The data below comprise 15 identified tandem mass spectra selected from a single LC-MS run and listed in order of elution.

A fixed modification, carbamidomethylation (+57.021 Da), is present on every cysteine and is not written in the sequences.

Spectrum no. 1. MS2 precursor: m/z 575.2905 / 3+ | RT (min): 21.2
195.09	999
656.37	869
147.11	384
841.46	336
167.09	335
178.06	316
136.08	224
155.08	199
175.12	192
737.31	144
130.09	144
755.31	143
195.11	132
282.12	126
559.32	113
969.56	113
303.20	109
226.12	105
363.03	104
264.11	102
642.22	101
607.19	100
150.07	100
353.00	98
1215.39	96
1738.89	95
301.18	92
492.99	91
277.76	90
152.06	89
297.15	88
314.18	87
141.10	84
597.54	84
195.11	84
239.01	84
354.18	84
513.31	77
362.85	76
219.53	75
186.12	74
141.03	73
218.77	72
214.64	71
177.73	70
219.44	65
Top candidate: GHSGMDGLKGQPGAQGVK - very high
Molecular formula: C71H118N24O24S
Intensity explained: 59%
Protein match: Collagen alpha-2(I) chain (Col1a2, Q01149)
Precursor neutral mass: 1722.850 Da
Explained peaks: y1-17 130.09; y1 147.11; int. PG 155.08; a2 167.09; int. KG 186.12; b2 195.09; int. QP 226.12; b3-18 264.11; b3 282.12; y3 303.20; int. KGQ 314.18; int. QPGA 354.18; y6 559.32; y7 656.37; b8-18 737.31; b8 755.31; y9 841.46

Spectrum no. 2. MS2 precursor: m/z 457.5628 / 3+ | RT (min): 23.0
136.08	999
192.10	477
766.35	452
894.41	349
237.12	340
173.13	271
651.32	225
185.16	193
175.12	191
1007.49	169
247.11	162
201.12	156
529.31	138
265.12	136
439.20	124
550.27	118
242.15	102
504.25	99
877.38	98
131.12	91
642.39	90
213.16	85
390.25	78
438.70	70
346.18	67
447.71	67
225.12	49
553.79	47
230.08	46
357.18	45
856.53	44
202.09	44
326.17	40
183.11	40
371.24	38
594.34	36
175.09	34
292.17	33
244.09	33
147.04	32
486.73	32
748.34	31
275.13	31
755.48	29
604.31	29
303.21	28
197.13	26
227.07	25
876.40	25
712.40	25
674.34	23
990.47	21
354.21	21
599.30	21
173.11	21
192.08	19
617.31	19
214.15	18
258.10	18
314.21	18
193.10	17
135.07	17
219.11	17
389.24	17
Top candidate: YTVLQDTCSKR - very high
Molecular formula: C57H95N17O20S
Intensity explained: 74%
Protein match: Collagen alpha-2(V) chain (Col5a2, Q3U962)
Precursor neutral mass: 1369.667 Da
Explained peaks: Y immonium 136.08; int. TV-28 173.13; y1 175.12; int. TV-18 183.11; int. VL-28 185.16; int. TV 201.12; int. VL 213.16; a2 237.12; int. QD 244.09; b2-18 247.11; b2 265.12; y2 303.21; int. TVL 314.21; y5^2 326.17; b3-18 346.18; int. LQD 357.18; y3 390.25; y7-18^2 438.70; y7-17^2 439.20; y7^2 447.71; y8^2 504.25; y4 550.27; y9^2 553.79; y10^2 604.31; y5 651.32; y6-18 748.34; y6 766.35; y7-18 876.40; y7-17 877.38; y7 894.41; y8-17 990.47; y8 1007.49
Another precursor seems to contribute: IQHHTLLASPVR (3+), giving b2 242.15; y3 371.24; y5 529.31; b5 617.31; y6 642.39; y7 755.48; y8 856.53

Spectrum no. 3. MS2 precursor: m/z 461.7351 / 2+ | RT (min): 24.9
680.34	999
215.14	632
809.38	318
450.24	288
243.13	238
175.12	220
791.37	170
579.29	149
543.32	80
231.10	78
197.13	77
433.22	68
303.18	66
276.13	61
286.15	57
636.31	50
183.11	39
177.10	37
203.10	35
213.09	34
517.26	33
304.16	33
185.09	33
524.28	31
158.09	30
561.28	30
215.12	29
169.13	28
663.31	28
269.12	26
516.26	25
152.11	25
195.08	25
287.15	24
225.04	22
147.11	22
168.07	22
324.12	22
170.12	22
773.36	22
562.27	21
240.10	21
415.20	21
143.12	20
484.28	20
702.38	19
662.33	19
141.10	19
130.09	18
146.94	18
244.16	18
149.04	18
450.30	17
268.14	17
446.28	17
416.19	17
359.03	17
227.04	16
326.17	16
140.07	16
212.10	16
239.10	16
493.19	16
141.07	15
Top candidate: LETEFQR - very high
Molecular formula: C40H63N11O14
Intensity explained: 76%
Precursor neutral mass: 921.456 Da
Explained peaks: y1-17 158.09; y1 175.12; int. ET-28 203.10; int. ET-18 213.09; a2 215.14; int. ET 231.10; b2 243.13; int. FQ 276.13; y2-17 286.15; y2 303.18; b3-18 326.17; y3-17 433.22; y3 450.24; y4-18 561.28; y4 579.29; y5-18 662.33; y5-17 663.31; y5 680.34; y6-18 791.37; y6 809.38

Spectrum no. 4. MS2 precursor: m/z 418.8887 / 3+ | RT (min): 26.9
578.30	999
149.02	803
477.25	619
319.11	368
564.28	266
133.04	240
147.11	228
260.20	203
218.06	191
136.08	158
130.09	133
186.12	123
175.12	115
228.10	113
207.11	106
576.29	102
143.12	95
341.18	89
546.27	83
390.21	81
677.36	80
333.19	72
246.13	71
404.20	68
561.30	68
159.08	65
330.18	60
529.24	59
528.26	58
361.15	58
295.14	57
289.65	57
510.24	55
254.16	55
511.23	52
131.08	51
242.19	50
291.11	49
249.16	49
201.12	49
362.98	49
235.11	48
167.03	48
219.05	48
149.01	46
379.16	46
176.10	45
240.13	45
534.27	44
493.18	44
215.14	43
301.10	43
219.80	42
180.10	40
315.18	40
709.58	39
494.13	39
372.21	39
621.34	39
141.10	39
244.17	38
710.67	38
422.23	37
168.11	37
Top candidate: GKFSSGITGCIK - very high
Molecular formula: C54H91N15O17S
Intensity explained: 58%
Protein match: Basement membrane-specific heparan sulfate proteoglycan core protein (Hspg2, Q05793)
Precursor neutral mass: 1253.644 Da
Explained peaks: y1-17 130.09; int. TG-28 131.08; C(cam) immonium 133.04; y1 147.11; int. TG 159.08; b2-18 168.11; b2 186.12; int. FS-28 207.11; int. IT 215.14; int. GC 218.06; int. FS 235.11; y2-18 242.19; y2 260.20; y5^2 289.65; int. TGC-18 301.10; b3-18 315.18; int. TGC 319.11; b7-18^2 330.18; b3 333.19; int. FSSG 379.16; y4 477.25; b6-18 546.27; b6 564.28; y5 578.30; b7 677.36

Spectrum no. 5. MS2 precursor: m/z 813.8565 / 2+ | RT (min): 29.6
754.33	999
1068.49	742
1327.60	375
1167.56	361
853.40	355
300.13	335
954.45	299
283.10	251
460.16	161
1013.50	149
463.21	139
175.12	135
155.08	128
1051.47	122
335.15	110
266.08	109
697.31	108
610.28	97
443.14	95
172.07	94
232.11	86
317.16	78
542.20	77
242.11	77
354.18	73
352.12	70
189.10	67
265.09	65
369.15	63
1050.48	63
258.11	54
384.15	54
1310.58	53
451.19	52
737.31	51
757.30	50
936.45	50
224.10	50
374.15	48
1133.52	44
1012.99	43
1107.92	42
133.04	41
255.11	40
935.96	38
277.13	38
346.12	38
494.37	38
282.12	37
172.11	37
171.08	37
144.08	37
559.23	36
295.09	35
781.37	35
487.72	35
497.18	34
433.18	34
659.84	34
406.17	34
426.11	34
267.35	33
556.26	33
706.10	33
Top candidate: NGQCVNTVGSFQCR - very high
Molecular formula: C64H103N23O23S2
Intensity explained: 72%
Protein match: Fibrillin-1 (Fbn1, Q61554)
Precursor neutral mass: 1625.698 Da
Explained peaks: C(cam) immonium 133.04; a2 144.08; b2 172.07; y1 175.12; b3-18 282.12; b3-17 283.10; b3 300.13; y2 335.15; int. GQC 346.12; int. CVN 374.15; b4-17 443.14; b4 460.16; y3 463.21; b5-17 542.20; b5 559.23; y4 610.28; y5 697.31; y6-17 737.31; y6 754.33; b7-17 757.30; y7 853.40; y8 954.45; y9-18 1050.48; y9-17 1051.47; y9 1068.49; y10 1167.56; y11 1327.60

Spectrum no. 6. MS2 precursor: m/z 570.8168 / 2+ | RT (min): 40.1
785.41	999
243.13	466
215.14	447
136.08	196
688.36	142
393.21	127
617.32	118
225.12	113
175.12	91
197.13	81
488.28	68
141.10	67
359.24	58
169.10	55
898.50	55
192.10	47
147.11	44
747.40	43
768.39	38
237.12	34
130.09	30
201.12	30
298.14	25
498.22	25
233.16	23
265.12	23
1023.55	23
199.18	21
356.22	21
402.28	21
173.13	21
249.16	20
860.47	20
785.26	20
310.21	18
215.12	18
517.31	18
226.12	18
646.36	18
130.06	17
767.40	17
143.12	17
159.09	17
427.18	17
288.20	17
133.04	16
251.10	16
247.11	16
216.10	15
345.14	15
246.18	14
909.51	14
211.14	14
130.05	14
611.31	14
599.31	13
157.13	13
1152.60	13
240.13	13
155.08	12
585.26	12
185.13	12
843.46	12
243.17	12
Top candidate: ELIPAEEALR - very high
Molecular formula: C50H85N13O17
Intensity explained: 74%
Protein match: Plectin (Plec, Q9QXS1)
Precursor neutral mass: 1139.619 Da
Explained peaks: int. PA-28 141.10; int. AL-28 157.13; int. PA 169.10; y1 175.12; int. AL 185.13; int. IP 211.14; a2 215.14; b2-18 225.12; b2 243.13; y2 288.20; int. PAE 298.14; b3 356.22; y3 359.24; y7^2 393.21; int. PAEE 427.18; y4 488.28; int. PAEEA 498.22; y5-18 599.31; y5 617.32; y6 688.36; y7-18 767.40; y7-17 768.39; y7 785.41; y8 898.50

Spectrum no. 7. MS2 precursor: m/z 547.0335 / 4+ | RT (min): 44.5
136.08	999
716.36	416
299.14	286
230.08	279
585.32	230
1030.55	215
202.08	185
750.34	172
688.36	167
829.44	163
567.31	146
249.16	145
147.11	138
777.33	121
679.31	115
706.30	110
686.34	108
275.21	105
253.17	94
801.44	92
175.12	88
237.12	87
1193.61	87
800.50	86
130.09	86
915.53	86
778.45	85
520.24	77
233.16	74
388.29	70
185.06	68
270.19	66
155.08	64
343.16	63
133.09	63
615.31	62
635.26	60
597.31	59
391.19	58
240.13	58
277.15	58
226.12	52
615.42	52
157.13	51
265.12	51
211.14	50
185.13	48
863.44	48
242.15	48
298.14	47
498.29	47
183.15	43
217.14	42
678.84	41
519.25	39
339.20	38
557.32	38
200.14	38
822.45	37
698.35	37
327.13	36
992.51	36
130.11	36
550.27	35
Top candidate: LRPMSMLYYDDGQNIIKK - very high
Molecular formula: C97H157N25O28S2
Intensity explained: 61%
Protein match: Inhibin beta A chain (Inhba, Q04998)
Precursor neutral mass: 2184.105 Da
Explained peaks: y1-17 130.09; Y immonium 136.08; y1 147.11; b3-18^2 175.12; int. LY-28 249.16; b2-17 253.17; b2 270.19; y2 275.21; int. LY 277.15; int. YY-28 299.14; int. YY 327.13; y3 388.29; b4 498.29; a5 557.32; b5-18 567.31; b5 585.32; y10^2 597.31; y5 615.42; y11^2 678.84; a6 688.36; b6-18 698.35; b6 716.36; y7 800.50; a7 801.44; b7 829.44; y8 915.53; b8 992.51; y9 1030.55; y10 1193.61

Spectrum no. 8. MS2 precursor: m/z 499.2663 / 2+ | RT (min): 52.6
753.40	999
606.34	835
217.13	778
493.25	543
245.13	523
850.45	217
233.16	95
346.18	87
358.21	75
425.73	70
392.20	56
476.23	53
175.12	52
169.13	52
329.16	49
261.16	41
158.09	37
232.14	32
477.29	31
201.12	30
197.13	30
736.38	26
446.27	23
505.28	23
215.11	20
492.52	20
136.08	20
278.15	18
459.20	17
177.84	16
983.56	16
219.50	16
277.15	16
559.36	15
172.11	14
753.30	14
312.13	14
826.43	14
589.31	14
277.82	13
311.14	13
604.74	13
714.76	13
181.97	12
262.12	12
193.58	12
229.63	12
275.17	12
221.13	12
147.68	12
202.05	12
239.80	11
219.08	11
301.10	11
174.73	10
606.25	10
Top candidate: FPFLFNGR - very high
Molecular formula: C50H68N12O10
Intensity explained: 90%
Protein match: 72 kDa type IV collagenase (Mmp2, P33434)
Precursor neutral mass: 996.518 Da
Explained peaks: y1-17 158.09; y1 175.12; y2-17 215.11; a2 217.13; y2 232.14; int. FL-28 233.16; b2 245.13; int. FL 261.16; int. FN 262.12; y3-17 329.16; y3 346.18; int. PFL 358.21; b3 392.20; y7^2 425.73; y4-17 476.23; a4 477.29; y4 493.25; b4 505.28; y5-17 589.31; y5 606.34; y6-17 736.38; y6 753.40; y7 850.45

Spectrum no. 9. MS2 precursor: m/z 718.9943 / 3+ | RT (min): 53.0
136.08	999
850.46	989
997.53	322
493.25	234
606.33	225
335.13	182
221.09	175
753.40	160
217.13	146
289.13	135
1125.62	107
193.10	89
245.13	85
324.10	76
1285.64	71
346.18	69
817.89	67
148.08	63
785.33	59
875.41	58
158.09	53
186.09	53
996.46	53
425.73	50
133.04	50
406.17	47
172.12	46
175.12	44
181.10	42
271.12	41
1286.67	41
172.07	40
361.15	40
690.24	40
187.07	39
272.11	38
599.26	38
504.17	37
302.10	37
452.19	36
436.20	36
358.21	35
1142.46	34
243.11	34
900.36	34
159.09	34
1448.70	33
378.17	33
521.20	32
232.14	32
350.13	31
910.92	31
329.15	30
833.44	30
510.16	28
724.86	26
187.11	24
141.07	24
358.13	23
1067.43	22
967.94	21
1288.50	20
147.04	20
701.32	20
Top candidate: YGNADGEYCKFPFLFNGR - very high
Molecular formula: C99H135N25O28S
Intensity explained: 90%
Protein match: 72 kDa type IV collagenase (Mmp2, P33434)
Precursor neutral mass: 2153.961 Da
Explained peaks: C(cam) immonium 133.04; Y immonium 136.08; y1-17 158.09; int. GN 172.07; y1 175.12; int. NA 186.09; int. AD 187.07; a2 193.10; int. FP-28 217.13; b2 221.09; y2 232.14; int. GNA 243.11; int. FP 245.13; int. CK 289.13; int. DGE 302.10; int. YC 324.10; b3 335.13; y3 346.18; int. GEY 350.13; int. GNAD 358.13; int. PFL 358.21; a4 378.17; b4 406.17; y7^2 425.73; int. CKF 436.20; int. YCK 452.19; y4 493.25; b5-17 504.17; int. GEYC 510.16; b5 521.20; int. YCKF 599.26; y5 606.33; b7-17 690.24; y11^2 724.86; y6 753.40; y13^2 817.89; y7-17 833.44; y7 850.46; y14^2 875.41; y15^2 910.92; y16^2 967.94; y17^2 996.46; y8 997.53; y9 1125.62; y10 1285.64; b11-17 1288.50; y11 1448.70

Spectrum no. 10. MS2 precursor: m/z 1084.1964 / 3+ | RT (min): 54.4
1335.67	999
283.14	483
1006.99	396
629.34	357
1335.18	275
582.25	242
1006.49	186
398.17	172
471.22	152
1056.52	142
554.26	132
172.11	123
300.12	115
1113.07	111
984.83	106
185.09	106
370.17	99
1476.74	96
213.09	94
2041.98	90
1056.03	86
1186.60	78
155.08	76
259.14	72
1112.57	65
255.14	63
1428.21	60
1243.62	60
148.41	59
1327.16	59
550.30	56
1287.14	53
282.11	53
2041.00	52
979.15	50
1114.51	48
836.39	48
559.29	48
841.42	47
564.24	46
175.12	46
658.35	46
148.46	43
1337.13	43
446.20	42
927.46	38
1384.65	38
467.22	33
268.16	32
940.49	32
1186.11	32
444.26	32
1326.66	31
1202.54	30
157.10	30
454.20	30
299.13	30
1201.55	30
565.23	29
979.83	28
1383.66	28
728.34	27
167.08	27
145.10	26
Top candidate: DPSPGQPSNFIVPFQEQAWQRPDGQPATR - high
Molecular formula: C144H212N42O45
Intensity explained: 55%
Protein match: Basement membrane-specific heparan sulfate proteoglycan core protein (Hspg2, Q05793)
Precursor neutral mass: 3249.567 Da
Explained peaks: y1 175.12; a2 185.09; b2 213.09; y2-17 259.14; b3-18 282.11; int. PGQ 283.14; int. PSN 299.13; b3 300.12; int. SPGQ 370.17; int. PDGQ 398.17; y4 444.26; int. PSNF 446.20; b5 454.20; int. PSPGQ 467.22; a6 554.26; int. PSNFI 559.29; b6-18 564.24; b6-17 565.23; b6 582.25; y6 629.34; int. PSNFIV 658.35; y8 841.42; y17^2 1006.49; y17^2 M+1 1006.99; y18^2 1056.03; y18^2 M+1 1056.52; y19^2 1112.57; y19^2 M+1 1113.07; y20^2 1186.11; y20^2 M+1 1186.60; y23-17^2 1326.66; y23-17^2 M+1 1327.16

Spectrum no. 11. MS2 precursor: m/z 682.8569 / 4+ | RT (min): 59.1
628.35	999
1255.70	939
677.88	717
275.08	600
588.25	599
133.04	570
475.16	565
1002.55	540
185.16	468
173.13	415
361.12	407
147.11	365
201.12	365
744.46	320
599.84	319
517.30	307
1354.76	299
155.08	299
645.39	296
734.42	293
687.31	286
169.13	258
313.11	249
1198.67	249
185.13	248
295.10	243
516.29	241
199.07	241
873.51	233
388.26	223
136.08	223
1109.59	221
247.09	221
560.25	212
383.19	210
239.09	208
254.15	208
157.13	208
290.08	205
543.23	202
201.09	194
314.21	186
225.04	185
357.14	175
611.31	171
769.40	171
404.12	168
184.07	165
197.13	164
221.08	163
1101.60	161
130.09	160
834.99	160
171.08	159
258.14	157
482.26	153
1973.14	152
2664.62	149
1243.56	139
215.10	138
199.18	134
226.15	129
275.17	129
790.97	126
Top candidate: GGCEAIVDTGTSLLVGPVEEVKELQK - very high
Molecular formula: C117H198N30O42S
Intensity explained: 76%
Precursor neutral mass: 2727.398 Da
Explained peaks: y1-17 130.09; C(cam) immonium 133.04; y1 147.11; int. GP 155.08; int. AI-28 157.13; int. PV-28 169.13; int. SL-28 173.13; int. AI 185.13; int. PV 197.13; int. EA 201.09; int. SL 201.12; int. VD 215.10; a3 247.09; int. VGP 254.15; y2-17 258.14; b3 275.08; y2 275.17; int. CE 290.08; int. SLL 314.21; int. CEA 361.12; int. GPVE 383.19; y3 388.26; b4 404.12; b5 475.16; y4 517.30; a6 560.25; b6 588.25; y10^2 599.84; y11^2 628.35; y5 645.39; y12^2 677.88; b7 687.31; y13^2 734.42; y6 744.46; y14^2 790.97; y7 873.51; y8 1002.55; y9 1101.60; y10 1198.67; b13-18 1243.56; y11 1255.70; y12 1354.76

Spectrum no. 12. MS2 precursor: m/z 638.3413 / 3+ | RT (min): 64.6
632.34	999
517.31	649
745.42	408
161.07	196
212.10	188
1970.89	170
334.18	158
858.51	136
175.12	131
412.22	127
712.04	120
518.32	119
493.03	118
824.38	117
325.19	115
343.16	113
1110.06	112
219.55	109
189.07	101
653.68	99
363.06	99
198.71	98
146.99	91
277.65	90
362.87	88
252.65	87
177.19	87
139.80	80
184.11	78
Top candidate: GMIDNLLSPNLIDGALTR - high
Molecular formula: C82H141N23O27S
Intensity explained: 64%
Protein match: Glia-derived nexin (Serpine2, Q07235)
Precursor neutral mass: 1912.002 Da
Explained peaks: a2 161.07; y1 175.12; int. PN-28 184.11; b2 189.07; int. PN 212.10; int. PNL 325.19; int. IDN 343.16; int. LSPN 412.22; y5 517.31; y6 632.34; y7 745.42; y8 858.51

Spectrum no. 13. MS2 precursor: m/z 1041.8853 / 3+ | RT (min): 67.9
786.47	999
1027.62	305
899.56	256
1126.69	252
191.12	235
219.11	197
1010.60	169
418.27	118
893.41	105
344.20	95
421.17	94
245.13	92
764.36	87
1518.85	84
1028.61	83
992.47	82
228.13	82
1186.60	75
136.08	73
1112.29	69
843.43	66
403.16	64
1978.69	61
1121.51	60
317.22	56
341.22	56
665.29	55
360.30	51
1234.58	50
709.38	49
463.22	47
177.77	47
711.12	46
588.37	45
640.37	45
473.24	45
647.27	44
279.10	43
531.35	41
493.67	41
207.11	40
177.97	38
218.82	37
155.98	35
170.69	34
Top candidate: AFSDPFVEAEKSNLAYDIVQLPTGLTGIK - high
Molecular formula: C143H223N33O45
Intensity explained: 77%
Protein match: Heat shock 70 kDa protein 4 (Hspa4, Q61316)
Precursor neutral mass: 3122.634 Da
Explained peaks: Y immonium 136.08; a2 191.12; b2 219.11; int. NL 228.13; int. PF 245.13; int. YD 279.10; y3 317.22; int. IVQ 341.22; int. PFV 344.20; b4-18 403.16; y4 418.27; b4 421.17; int. LAYD 463.22; int. PFVE 473.24; y5 531.35; y6 588.37; b6-18 647.27; b6 665.29; b7 764.36; y8 786.47; b8 893.41; y9 899.56; y10-17 1010.60; y10 1027.62; y11 1126.69

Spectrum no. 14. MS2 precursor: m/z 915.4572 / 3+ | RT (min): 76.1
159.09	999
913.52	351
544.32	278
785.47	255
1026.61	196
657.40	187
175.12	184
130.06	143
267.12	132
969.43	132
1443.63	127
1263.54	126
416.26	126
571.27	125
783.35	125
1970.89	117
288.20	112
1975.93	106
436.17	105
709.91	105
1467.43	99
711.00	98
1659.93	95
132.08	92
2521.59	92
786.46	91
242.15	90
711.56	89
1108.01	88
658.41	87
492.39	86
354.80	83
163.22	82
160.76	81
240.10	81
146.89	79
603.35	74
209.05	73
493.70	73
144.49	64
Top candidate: YMWPDPSGTLDPTWALQQLQQLR - high
Molecular formula: C125H186N32O36S
Intensity explained: 55%
Protein match: Epididymis-specific alpha-mannosidase (Man2b2, O54782)
Precursor neutral mass: 2743.350 Da
Explained peaks: W immonium 159.09; y1 175.12; int. LQ 242.15; a2 267.12; y2 288.20; y3 416.26; y4 544.32; y5 657.40; y6 785.47; y7 913.52; y8 1026.61; b11 1263.54; b13-18 1443.63

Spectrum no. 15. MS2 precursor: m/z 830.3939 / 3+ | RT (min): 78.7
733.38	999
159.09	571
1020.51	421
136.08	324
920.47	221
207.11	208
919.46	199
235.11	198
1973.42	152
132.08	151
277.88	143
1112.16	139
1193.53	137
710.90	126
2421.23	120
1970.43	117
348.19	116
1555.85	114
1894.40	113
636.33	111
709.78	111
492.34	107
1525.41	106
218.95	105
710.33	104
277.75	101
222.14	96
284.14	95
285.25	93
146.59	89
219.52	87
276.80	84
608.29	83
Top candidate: SFLGGDSPSMVDYLTWPWFQR - high
Molecular formula: C117H161N27O32S
Intensity explained: 61%
Protein match: Glutathione S-transferase omega-1 (Gsto1, O09131)
Precursor neutral mass: 2488.160 Da
Explained peaks: Y immonium 136.08; W immonium 159.09; a2 207.11; b2 235.11; int. WP 284.14; b3 348.19; y4 636.33; y5 733.38; y6 919.46; y6 M+1 920.47; y7 1020.51; b12 1193.53

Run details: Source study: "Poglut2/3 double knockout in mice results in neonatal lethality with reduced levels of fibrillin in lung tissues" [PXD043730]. In terms of species, the sample is from Mus musculus. Protease used: trypsin. Which instrument and fragmentation? Q Exactive and HCD.